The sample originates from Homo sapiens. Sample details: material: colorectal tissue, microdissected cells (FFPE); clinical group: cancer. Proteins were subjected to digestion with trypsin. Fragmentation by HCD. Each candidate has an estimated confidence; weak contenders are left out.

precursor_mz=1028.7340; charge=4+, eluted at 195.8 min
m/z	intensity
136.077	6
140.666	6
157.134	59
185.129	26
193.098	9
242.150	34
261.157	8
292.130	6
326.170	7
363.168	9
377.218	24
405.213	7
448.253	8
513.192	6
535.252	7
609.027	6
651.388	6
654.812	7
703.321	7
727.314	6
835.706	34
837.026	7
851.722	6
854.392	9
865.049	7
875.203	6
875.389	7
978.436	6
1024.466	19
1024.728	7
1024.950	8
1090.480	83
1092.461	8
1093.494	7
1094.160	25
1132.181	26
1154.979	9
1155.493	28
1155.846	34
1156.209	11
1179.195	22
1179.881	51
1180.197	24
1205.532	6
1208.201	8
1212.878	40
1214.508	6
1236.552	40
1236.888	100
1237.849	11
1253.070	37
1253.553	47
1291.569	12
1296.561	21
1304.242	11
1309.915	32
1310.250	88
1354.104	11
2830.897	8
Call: AIGYATAADC[+57.0215]GRTVLSPVEPSC[+57.0215]EGMQC[+57.0215]AAGQRC[+57.0215]QVVGGK 90%
Modifications: carbamidomethylation on C10, carbamidomethylation on C22, carbamidomethylation on C27 and carbamidomethylation on C33; Formula: C167H275N53O58S5; Error: +6.5 ppm; Explained intensity: 63%; Backbone bonds with an ion: 12 of 38; Stretches of unproven order: A1-I2, A7-D9, C10-T13, V14-L15, P17-V18, P20-V36, G37-K39
Assigned peaks:
136.077	6	immonium Y
140.666	6	n/a
157.134	59	a(2)+
185.129	26	b(2)+
193.098	9	n/a
242.150	34	b(3)+
261.157	8	y(3)+
292.130	6	internal GYA
326.170	7	internal PVE
363.168	9	n/a
377.218	24	a(4)+
405.213	7	b(4)+
448.253	8	n/a
513.192	6	n/a
535.252	7	n/a
609.027	6	n/a
651.388	6	n/a
654.812	7	b(13)++
703.321	7	n/a
727.314	6	y(20)+++
835.706	34	y(23)+++
837.026	7	n/a
851.722	6	n/a
854.392	9	n/a
865.049	7	n/a
875.203	6	n/a
875.389	7	n/a
978.436	6	n/a
1024.466	19	p-NH3++++
1024.728	7	n/a
1024.950	8	n/a
1090.480	83	y(20)++
1092.461	8	n/a
1093.494	7	y(30)+++
1094.160	25	n/a
1132.181	26	n/a
1154.979	9	y(21)++
1155.493	28	n/a
1155.846	34	n/a
1156.209	11	n/a
1179.195	22	y(33)+++
1179.881	51	n/a
1180.197	24	n/a
1205.532	6	n/a
1208.201	8	n/a
1212.878	40	y(34)+++
1214.508	6	n/a
1236.552	40	y(35)+++
1236.888	100	y(35)+++ isotope
1237.849	11	n/a
1253.070	37	y(23)++
1253.553	47	n/a
1291.569	12	b(13)-NH3+
1296.561	21	y(24)++
1304.242	11	n/a
1309.915	32	y(37)+++
1310.250	88	y(37)+++ isotope
1354.104	11	n/a
2830.897	8	n/a